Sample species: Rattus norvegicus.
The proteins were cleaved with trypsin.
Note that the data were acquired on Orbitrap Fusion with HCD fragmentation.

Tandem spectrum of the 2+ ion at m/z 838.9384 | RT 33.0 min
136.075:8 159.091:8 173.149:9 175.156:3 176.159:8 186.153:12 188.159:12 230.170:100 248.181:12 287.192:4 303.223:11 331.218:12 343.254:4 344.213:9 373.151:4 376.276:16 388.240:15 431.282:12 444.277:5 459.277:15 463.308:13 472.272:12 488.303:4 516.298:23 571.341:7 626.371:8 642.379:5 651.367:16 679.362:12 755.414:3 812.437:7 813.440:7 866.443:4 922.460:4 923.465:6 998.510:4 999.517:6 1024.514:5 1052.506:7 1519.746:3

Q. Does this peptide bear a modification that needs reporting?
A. Modified: yes (a TMT 6/10/11-plex tag on the N-terminus and a TMT 6/10/11-plex tag on K11).

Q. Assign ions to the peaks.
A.
mz,ion
376.276,y1 +K[TMT6plex]
463.308,y2 +S
626.371,y3 +Y
755.414,y4 +E
812.437,y5 +G
998.510,y6 +W
331.218,b1 +[TMT6plex]-T
388.240,b2 +G
459.277,b3 +A
516.298,b4 +G
679.362,b5 +Y
922.460,b7 +WG
303.223,a1
431.282,a3
488.303,a4
651.367,a5
373.151,internal-WGE
136.075,Imm-Y
159.091,Imm-W
230.170,intact tag
813.440,y5 13C

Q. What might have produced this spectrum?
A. [TMT6plex]-TGAGYWGEYSK[TMT6plex]
ID confidence: very strong, 99%